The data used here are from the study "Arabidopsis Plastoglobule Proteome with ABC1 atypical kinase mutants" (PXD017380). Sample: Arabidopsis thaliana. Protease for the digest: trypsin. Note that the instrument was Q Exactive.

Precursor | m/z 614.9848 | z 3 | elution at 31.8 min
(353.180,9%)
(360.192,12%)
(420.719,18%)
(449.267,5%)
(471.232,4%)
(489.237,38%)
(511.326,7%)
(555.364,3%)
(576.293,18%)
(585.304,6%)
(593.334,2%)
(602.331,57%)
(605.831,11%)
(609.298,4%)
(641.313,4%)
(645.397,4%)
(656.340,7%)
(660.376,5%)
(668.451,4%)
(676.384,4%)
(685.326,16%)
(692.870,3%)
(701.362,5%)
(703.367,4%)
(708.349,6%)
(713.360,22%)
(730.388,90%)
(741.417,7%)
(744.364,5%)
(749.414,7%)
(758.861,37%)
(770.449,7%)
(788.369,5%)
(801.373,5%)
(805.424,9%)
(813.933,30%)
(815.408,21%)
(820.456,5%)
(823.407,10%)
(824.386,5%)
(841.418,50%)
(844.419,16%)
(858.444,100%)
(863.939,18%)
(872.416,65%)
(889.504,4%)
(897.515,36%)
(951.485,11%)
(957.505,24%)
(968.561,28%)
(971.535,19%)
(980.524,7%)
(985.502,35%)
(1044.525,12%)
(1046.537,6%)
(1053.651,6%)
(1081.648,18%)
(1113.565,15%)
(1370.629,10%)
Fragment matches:
  360.192 y3
  420.719 y7-H2O²⁺
  471.232 y4-H2O
  489.237 y4
  585.304 y5-NH3
  602.331 y5
  609.298 parent-NH3³⁺
  692.870 y12²⁺
  713.360 y6-NH3
  730.388 y6
  744.364 b6
  749.414 y13²⁺
  801.373 b7
  805.424 y14-NH3²⁺
  813.933 y14²⁺
  841.418 y7-NH3
  844.419 a8
  858.444 y7
  872.416 b8
  957.505 a9
  971.535 y8
  985.502 b9
  1113.565 b10
Peptide matches:
1) SEELREGAIQQLENAR: 99%
Mods: none
Chemical formula: C75H127N25O29
Precursor error: +5.1 ppm
Intensity explained: 63%
Bonds covered: 11 of 15
Protein match: ATP synthase subunit b, chloroplastic (atpF, P56759)
Organism: Arabidopsis thaliana
Cleavage: one end was not made by the enzyme